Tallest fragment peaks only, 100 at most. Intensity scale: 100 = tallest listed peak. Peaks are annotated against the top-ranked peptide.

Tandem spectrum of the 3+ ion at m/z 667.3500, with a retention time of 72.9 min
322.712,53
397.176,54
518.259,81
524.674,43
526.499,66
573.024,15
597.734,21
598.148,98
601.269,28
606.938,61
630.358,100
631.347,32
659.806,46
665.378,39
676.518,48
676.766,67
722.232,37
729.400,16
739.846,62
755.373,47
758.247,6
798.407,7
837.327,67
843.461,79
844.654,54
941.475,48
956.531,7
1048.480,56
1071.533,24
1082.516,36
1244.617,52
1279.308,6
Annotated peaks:
630.358: b6
798.407: b7-H2O
843.461: y7
1071.533: y9
Peptide: SLTQSLWLNNNVLNDLR 0.60
Neutral mass: 1999.028 Da

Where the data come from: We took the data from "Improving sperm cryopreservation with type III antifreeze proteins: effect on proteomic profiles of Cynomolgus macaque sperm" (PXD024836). Digestion of the proteins employed trypsin. The instrument used was timsTOF Pro.